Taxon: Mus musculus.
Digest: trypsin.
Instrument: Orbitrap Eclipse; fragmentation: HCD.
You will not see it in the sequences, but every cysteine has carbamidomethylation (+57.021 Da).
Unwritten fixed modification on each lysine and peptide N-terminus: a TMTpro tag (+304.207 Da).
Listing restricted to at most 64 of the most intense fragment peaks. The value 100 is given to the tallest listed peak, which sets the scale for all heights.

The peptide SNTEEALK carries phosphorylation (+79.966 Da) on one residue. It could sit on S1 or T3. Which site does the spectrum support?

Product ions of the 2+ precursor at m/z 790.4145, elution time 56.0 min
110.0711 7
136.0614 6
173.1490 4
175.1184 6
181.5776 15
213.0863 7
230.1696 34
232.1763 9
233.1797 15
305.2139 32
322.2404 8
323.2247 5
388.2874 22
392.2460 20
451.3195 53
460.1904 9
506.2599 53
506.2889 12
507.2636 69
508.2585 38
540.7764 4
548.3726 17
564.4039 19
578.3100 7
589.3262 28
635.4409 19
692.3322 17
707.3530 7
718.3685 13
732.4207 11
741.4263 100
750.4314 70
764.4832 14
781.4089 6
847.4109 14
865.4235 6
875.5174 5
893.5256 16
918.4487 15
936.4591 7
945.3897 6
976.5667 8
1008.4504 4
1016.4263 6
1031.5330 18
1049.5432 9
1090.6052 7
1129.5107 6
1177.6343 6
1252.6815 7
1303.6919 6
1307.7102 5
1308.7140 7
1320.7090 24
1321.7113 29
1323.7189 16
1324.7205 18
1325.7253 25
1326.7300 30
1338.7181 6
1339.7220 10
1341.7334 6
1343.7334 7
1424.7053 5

T3 accounts for b1 at 392.2460 and b2 at 506.2889, which S1 cannot do. The modification sits at T3, so the peptide is SNT[Phospho]EEALK.

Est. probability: 0.99
Assigned peaks: 305.21 whole tag; 392.25 b1; 451.32 y1; 506.29 b2; 564.40 y2; 589.33 b3-H3PO4; 635.44 y3; 718.37 b4-H3PO4; 741.43 prec-H3PO4++; 764.48 y4; 781.41 prec-H2O++; 847.41 b5-H3PO4; 875.52 y5-H2O; 893.53 y5; 918.45 b6-H3PO4; 945.39 b5; 976.57 y6-H3PO4; 1016.43 b6; 1031.53 b7-H3PO4; 1090.61 y7-H3PO4; 1129.51 b7